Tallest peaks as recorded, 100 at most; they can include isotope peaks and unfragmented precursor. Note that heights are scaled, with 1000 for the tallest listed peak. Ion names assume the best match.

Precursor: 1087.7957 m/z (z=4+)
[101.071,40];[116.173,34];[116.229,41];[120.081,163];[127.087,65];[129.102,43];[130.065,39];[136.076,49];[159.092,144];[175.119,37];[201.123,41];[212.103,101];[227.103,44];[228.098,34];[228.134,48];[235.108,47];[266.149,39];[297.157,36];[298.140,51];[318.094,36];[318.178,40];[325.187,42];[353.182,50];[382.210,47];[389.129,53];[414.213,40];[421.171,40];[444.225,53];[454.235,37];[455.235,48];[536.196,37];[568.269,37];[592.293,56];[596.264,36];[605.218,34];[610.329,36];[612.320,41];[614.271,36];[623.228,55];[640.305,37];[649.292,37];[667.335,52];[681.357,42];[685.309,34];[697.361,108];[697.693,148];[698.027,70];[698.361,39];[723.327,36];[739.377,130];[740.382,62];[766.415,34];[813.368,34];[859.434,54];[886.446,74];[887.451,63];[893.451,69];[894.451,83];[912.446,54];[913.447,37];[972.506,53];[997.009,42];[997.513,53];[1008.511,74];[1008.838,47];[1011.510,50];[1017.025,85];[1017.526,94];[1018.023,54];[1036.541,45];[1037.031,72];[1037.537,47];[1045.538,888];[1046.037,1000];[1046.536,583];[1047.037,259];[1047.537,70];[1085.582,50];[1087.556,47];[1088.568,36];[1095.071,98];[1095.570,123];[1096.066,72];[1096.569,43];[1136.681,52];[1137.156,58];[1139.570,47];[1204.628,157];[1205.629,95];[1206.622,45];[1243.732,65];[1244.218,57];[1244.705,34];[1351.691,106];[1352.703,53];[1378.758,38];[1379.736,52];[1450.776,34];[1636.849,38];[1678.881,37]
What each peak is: 455.235: y3, 592.293: y4, 723.327: y5, 893.451: y7, 1204.628: y10, 1351.691: y11, 1450.776: y12, 1636.849: y13, 997.009: y17++, 1045.538: y18++, 697.361: y18+++, 1095.071: y19++, 1008.511: y27+++, 614.271: b7, 685.309: b8, 813.368: b9, 912.446: b10, 1011.510: b11, 1139.570: b12, 129.102: y1-H2O, 667.335: y11-H2O++, 1036.541: y18-H2O++, 1037.031: y18-NH3++, 228.098: b3-H2O, 596.264: b7-H2O, 227.103: int. PE, 228.134: int. QV, 235.108: int. SF, 266.149: int. PPA, 298.140: int. PEA, 318.094: int. DSD, 353.182: int. PPAS, 389.129: int. ADSD, 414.213: int. VQW, 421.171: int. SFAD, 568.269: int. PEAAAQ, 640.305: int. PPASTW, 101.071: Q immonium, 120.081: F immonium, 159.092: W immonium, 697.693: y18+++ isotope, 698.027: y18+++ 2nd isotope, 698.361: y18+++ 3rd isotope, 913.447: b10 isotope, 997.513: y17++ isotope, 1008.838: y27+++ isotope, 1037.537: y18-NH3++ isotope, 1046.037: y18++ isotope, 1046.536: y18++ 2nd isotope, 1047.037: y18++ 3rd isotope, 1095.570: y19++ isotope, 1096.066: y19++ 2nd isotope, 1096.569: y19++ 3rd isotope, 1205.629: y10 isotope, 1206.622: y10 2nd isotope, 1352.703: y11 isotope
Candidate: GSTPEAAAQVVQWVSFADSDIVPPASTWVFPTLGIMHH(+57.02)NK (0.25); else GSTPEAAAQVVQWVSFADSDIVPPASTWVFPTLGIMHHNK(+57.02) (0.05)
The site of the modification is ambiguous.
Measured neutral mass: 4347.154 Da

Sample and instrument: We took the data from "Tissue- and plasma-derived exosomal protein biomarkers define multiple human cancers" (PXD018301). Species in the dataset: Homo sapiens and Mus musculus. Sample details: strain: 4T1 (breast cancer cell line); material: exosomes from cell culture supernatant; extract: sequential ultracentrifugation, tryptic digest. Enzyme: trypsin. Note that fragmentation was by HCD.